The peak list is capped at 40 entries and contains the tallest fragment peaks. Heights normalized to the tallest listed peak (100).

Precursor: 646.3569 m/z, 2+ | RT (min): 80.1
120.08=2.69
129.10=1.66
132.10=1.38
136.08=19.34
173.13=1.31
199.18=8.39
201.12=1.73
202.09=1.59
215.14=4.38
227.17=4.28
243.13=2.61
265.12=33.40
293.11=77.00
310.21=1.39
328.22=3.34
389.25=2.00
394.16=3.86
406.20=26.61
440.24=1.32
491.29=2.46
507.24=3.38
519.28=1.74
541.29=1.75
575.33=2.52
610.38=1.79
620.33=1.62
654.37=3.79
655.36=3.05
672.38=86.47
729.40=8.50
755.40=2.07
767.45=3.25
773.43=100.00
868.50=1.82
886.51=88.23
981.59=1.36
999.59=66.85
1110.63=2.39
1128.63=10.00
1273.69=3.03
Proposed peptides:
* YEIITPWRLT (99%)
PTMs: none; Formula: C62H94N14O16; Theoretical neutral mass: 1290.6972 Da; Bond coverage: 7 of 9; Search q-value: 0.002; Protein: Disintegrin and metalloproteinase domain-containing protein 9 (ADAM9, Q13443); Stretches of unproven order: R8-T10
Annotation:
120.08=2.69 (unassigned)
129.10=1.66 (unassigned)
132.10=1.38 (unassigned)
136.08=19.34 (Imm-Y)
173.13=1.31 (unassigned)
199.18=8.39 (internal II-CO)
201.12=1.73 (unassigned)
202.09=1.59 (unassigned)
215.14=4.38 (y2-H2O+)
227.17=4.28 (internal II)
243.13=2.61 (internal EI)
265.12=33.40 (a2+)
293.11=77.00 (b2+)
310.21=1.39 (internal IIT-H2O)
328.22=3.34 (internal IIT)
389.25=2.00 (y3+)
394.16=3.86 (unassigned)
406.20=26.61 (b3+)
440.24=1.32 (internal PWR)
491.29=2.46 (a4+)
507.24=3.38 (unassigned)
519.28=1.74 (b4+)
541.29=1.75 (internal TPWR)
575.33=2.52 (y4+)
610.38=1.79 (unassigned)
620.33=1.62 (b5+)
654.37=3.79 (y5-H2O+)
655.36=3.05 (y5-NH3+)
672.38=86.47 (y5+)
729.40=8.50 (unassigned)
755.40=2.07 (unassigned)
767.45=3.25 (unassigned)
773.43=100.00 (y6+)
868.50=1.82 (y7-H2O+)
886.51=88.23 (y7+)
981.59=1.36 (unassigned)
999.59=66.85 (y8+)
1110.63=2.39 (y9-H2O+)
1128.63=10.00 (y9+)
1273.69=3.03 (unassigned)

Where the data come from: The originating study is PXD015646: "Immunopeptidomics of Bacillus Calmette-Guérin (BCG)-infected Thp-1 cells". Recorded for this sample: organism: Homo sapiens infected with Mycobacterium bovis BCG; strain: THP-1; material: macrophage-like cells (PMA-differentiated); treatment: infection with BCG-GFP; extract: HLA class I-bound peptides (W6/32 immunoprecipitation); fraction: pooled even HPLC fractions. Note that the peptides were measured with no protease digestion. The measurements were made on Orbitrap Fusion Lumos.